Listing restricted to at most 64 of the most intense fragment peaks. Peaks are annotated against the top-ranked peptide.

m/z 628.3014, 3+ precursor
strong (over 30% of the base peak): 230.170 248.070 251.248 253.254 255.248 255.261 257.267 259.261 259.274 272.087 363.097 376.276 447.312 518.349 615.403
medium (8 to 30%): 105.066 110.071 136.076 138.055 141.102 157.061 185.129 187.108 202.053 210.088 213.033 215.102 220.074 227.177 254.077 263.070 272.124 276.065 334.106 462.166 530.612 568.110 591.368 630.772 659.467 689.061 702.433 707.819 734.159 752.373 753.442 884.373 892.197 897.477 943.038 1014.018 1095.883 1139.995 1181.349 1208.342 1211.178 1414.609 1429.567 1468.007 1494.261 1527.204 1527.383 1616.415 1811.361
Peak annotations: 615.403 y4 | 363.097 b3 | 447.312 y2 | 230.170 tag ion | 376.276 y1 | 518.349 y3 | 248.070 b2 | 462.166 b4 | 220.074 a2 | 702.433 y5 | 334.106 internal AM[Oxidation]D
Best candidate: SC[Carbamidomethyl]DVILAM[Oxidation]DC[Carbamidomethyl]SPAAK[TMT6plex] (confidence 99%)
Mods: carbamidomethylation on C2, oxidation on M8, carbamidomethylation on C10 and a TMT 6/10/11-plex tag on K15
Error: -0.7 ppm
Bond coverage: 8 of 14
Measured neutral mass: 1881.882 Da
Order taken from the database: S1-C2, I5-C10

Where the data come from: The analysed material came from Mytilus galloprovincialis. Conditions of this sample: material: oocytes; multiplexed conditions: seawater control, DMSO 1.5 M, ethylene glycol 1.5 M, each cryoprotectant with flash freezing or monitored slow freezing; fraction: 2. Proteolytic enzyme: trypsin. MS used: LTQ Orbitrap Elite.